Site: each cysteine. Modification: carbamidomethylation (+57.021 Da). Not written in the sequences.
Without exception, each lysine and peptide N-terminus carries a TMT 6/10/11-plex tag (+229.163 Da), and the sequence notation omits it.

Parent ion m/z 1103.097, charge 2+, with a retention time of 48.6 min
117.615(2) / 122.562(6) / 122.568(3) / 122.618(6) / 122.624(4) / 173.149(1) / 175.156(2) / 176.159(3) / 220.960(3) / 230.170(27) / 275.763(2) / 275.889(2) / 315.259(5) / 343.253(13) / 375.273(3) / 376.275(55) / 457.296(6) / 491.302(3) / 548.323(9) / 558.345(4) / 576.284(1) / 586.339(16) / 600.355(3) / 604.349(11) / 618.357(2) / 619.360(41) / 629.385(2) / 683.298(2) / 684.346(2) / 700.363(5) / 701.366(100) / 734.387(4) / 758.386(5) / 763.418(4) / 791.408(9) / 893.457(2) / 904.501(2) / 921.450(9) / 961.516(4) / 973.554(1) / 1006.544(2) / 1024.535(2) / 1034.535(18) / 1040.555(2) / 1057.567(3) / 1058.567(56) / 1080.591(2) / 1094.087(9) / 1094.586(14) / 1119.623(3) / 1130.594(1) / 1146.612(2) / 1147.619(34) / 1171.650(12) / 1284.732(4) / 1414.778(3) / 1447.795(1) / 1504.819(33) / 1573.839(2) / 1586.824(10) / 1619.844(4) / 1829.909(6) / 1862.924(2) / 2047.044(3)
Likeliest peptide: LNEN[+0.9840]GYILPGLGDAGDK, 99%
Mods: deamidation on N4 | Molecular formula: C92[13C]8H159N21[15N]2O32 | Theoretical neutral mass: 2204.1731 Da | Intensity explained: 87% | Backbone bonds with an ion: 16 of 16 | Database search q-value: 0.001 | Protein's organism: Oceanidesulfovibrio marinus | Precursor neutral mass: 2204.179 Da
Explained peaks: 230.17 [tag ion], 315.26 [a1], 343.25 [b1], 376.28 [y1], 457.30 [b2], 491.30 [y2], 548.32 [y3], 558.35 [a3], 586.34 [b3], 619.36 [y4], 684.35 [b4-NH3], 701.37 [b4], 734.39 [y5], 758.39 [b5], 791.41 [y6], 893.46 [a6], 904.50 [y7], 921.45 [b6], 961.52 [y8], 1006.54 [a7], 1034.54 [b7], 1040.56 [y9-H2O], 1058.57 [y9], 1094.09 [precursor-H2O^2+], 1094.59 [precursor-NH3^2+], 1119.62 [a8], 1130.59 [b8-NH3], 1147.62 [b8], 1171.65 [y10], 1284.73 [y11], 1414.78 [b11], 1447.80 [y12], 1504.82 [y13], 1586.82 [b13], 1619.84 [y14], 1829.91 [b16], 1862.92 [y16]

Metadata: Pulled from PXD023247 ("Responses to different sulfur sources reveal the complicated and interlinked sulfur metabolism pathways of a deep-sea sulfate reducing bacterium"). Derived from Oceanidesulfovibrio marinus. Recorded for this sample: run type: fraction series; strain: CS1; material: cells. The protease here was trypsin. Peptides were fragmented with HCD and the spectra were recorded on Q Exactive Plus.